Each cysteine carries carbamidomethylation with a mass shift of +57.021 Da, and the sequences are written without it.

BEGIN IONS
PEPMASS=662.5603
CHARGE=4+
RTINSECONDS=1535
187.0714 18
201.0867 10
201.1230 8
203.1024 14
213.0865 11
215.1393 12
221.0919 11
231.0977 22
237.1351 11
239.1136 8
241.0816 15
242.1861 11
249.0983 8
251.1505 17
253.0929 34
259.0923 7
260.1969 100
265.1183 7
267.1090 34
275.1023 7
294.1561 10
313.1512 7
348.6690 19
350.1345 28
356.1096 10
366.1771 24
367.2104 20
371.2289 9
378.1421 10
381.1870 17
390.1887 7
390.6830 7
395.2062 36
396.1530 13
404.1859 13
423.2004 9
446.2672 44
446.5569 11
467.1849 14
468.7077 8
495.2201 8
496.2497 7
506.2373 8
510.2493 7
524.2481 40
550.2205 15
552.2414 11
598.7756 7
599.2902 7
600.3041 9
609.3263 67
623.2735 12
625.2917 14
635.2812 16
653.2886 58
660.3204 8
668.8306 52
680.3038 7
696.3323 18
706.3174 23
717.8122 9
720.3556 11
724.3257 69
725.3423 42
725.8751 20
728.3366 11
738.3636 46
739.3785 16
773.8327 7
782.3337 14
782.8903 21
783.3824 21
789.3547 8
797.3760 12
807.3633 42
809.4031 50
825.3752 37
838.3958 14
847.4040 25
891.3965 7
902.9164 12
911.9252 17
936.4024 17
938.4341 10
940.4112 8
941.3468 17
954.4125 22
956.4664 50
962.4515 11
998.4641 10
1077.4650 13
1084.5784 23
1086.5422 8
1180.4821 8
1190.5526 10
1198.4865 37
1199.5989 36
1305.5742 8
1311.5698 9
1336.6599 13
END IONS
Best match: TGVHEEATEEDIHDKFAEYGEIK
ID confidence: 99%
Formula: C115H171N29O43; Precursor error: +1.3 ppm; Matched intensity: 79%; Organism: Homo sapiens; Observed mass: 2646.212 Da; Order not shown by the fragments: T1-V3, G20-E21, I22-K23
Fragment annotation: internal-GE 187.0714, internal-EA 201.0867, internal-TE-CO 203.1024, internal-TE-H2O 213.0865, internal-YG 221.0919, internal-TE 231.0977, internal-VH 237.1351, internal-HE-CO 239.1136, internal-EE-H2O 241.0816, y2-H2O 242.1861, internal-HE-H2O 249.0983, internal-IH 251.1505, internal-HD 253.0929, internal-EE 259.0923, y2 260.1969, internal-HE 267.1090, internal-GVH 294.1561, internal-EYG 350.1345, internal-VHE 366.1771, a4 367.2104, y3-H2O 371.2289, internal-HEE-H2O 378.1421, internal-HDK 381.1870, b4 395.2062, internal-HEE 396.1530, b8-H2O(2+) 404.1859, internal-GVHE 423.2004, y4 446.2672, b9-H2O(2+) 468.7077, internal-VHEE 495.2201, a5 496.2497, b5-H2O 506.2373, b5 524.2481, y10(2+) 600.3041, y5 609.3263, a6 625.2917, b6-H2O 635.2812, b6 653.2886, y11-NH3(2+) 660.3204, y11(2+) 668.8306, b18(3+) 680.3038, a7 696.3323, b7-H2O 706.3174, y6-H2O 720.3556, b7 724.3257, y6 738.3636, b14(2+) 782.3337, y13(2+) 782.8903, y20(3+) 797.3760, b8-H2O 807.3633, y7 809.4031, b8 825.3752, y14-H2O(2+) 838.3958, y14(2+) 847.4040, y15-H2O(2+) 902.9164, y15(2+) 911.9252, b9-H2O 936.4024, b9 954.4125, y8 956.4664, y16(2+) 962.4515, y9 1084.5784, b11-H2O 1180.4821, b11 1198.4865, y10 1199.5989, b12 1311.5698, y11 1336.6599

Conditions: Biological source: Homo sapiens. Sample conditions: material: lung tissue; clinical group: lung squamous cell carcinoma tumor; method: label-free LC-MS/MS, Q Exactive, basic reversed-phase fractionation; fraction: bRPLC fraction 03. Fragmentation = HCD.